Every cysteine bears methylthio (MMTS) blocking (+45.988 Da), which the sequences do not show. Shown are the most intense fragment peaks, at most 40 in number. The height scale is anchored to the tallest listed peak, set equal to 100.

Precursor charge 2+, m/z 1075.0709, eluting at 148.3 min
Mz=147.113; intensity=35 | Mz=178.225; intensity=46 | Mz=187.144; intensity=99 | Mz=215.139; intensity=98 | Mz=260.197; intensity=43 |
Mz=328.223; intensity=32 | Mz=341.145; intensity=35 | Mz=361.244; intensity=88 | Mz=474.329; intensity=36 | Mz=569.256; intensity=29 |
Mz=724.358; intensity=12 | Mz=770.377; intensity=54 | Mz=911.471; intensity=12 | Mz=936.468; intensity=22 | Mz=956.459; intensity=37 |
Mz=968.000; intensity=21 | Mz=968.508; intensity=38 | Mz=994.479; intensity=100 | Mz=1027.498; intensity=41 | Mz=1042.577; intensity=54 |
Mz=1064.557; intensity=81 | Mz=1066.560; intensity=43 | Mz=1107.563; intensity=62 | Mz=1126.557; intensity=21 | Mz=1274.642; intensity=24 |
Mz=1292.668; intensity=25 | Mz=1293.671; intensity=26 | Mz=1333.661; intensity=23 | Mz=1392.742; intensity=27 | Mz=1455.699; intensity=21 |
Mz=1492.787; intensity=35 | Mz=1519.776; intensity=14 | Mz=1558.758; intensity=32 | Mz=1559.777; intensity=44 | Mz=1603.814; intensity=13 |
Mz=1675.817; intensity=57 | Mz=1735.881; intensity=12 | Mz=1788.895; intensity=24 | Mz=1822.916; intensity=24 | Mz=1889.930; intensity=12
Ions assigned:
147.113 y1 +K
260.197 y2 +L
361.244 y3 +T
474.329 y4 +I
1042.577 y9
1292.668 y11 +D(na)I
1492.787 y13 +TV
911.471 y16²⁺ +SNQ
968.000 y17²⁺ +L
215.139 b2 +TI
328.223 b3 +L
994.479 b9
1107.563 b10 +I
1333.661 b12 +PE
1675.817 b15 +NVE
1788.895 b16 +I
1889.930 b17 +T
1603.814 y14-NH3
187.144 a2
1066.560 p-NH3²⁺
341.145 int. PEN
569.256 int. PENVE
968.508 y17²⁺ M+1
1293.671 y11 M+1
Peptide call: TILSNQTVDIPENVEITLK, carrying a sodium ion in place of a proton (+21.982 Da) at an undetermined site
Confidence: probable, 90%
Measured neutral mass: 2148.127 Da

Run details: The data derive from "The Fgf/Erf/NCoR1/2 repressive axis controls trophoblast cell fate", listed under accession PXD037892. organism=Mus musculus. Recorded for this sample: strain: TSGFP trophoblast stem cell line; material: trophoblast stem cells; genotype: Tbl1x-3xFlag overexpression; treatment: PD0325901; dose: 3 µM; extract: anti-FLAG co-immunoprecipitation of nuclear extract, on-bead digest; method: Orbitrap Fusion Lumos. Proteins were digested with trypsin. Fragmentation mode: HCD.